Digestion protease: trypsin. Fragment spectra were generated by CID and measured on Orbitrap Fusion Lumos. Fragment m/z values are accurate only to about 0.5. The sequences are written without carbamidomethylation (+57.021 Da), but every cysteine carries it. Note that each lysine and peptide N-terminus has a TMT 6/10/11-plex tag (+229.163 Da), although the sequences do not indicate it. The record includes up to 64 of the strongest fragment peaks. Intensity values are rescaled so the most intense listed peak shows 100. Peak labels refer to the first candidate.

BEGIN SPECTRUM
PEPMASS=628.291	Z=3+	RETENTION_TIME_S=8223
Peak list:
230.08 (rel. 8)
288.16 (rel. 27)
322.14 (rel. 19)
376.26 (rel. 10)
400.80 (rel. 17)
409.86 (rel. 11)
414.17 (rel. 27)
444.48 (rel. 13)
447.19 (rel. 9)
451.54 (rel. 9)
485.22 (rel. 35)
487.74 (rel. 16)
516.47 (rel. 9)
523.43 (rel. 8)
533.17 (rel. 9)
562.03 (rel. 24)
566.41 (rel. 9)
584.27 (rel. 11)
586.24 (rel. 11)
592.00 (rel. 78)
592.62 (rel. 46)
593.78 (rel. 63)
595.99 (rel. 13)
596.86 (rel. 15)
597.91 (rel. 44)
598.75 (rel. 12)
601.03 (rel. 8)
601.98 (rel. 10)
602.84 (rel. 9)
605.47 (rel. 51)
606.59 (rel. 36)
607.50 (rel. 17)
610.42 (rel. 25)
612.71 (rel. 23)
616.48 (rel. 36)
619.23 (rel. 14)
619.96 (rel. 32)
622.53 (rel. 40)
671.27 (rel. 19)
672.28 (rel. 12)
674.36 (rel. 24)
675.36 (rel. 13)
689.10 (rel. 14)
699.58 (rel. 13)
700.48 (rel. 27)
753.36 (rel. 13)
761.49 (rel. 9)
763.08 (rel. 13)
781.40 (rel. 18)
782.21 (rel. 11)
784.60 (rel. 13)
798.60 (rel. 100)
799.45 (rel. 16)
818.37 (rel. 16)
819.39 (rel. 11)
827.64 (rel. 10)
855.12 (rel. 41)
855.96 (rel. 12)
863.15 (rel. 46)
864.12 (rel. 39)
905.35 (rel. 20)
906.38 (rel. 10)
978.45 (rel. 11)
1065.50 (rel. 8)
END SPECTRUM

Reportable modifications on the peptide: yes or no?
Affirmative: oxidation on M9.

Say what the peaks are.
605.47 [y10++]; 597.91 [b9-H2O++]; 855.12 [b13++]; 622.53 [precursor-H2O+++]; 485.22 [y3]; 414.17 [b2]; 562.03 [y9++]; 674.36 [b4]; 905.35 [y7]; 322.14 [y2]; 671.27 [y5]; 781.40 [b12++]; 818.37 [y6 or b6]; 675.36 [b4 13C]; 409.86 [y6++ or b6++]; 978.45 [b7]; 906.38 [y7 13C]; 761.49 [b5]; 533.17 [y8++ or b8++]; 1065.50 [b8]

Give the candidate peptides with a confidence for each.
LAPYSGCSM[Oxidation]GEYFR
Posterior probability: 0.99

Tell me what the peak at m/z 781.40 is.
m/z 781.40 is identified as b12++, representing the first 12 residues (LAPYSGCSMGEY), charge 2+.

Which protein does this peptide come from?
ATP synthase F(1) complex subunit alpha, mitochondrial (Atp5f1a, P15999), residues 288 to 301; number of other genes with the same peptide: 1.

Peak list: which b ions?
b2, b4, b5, b7, b8, b12 and b13.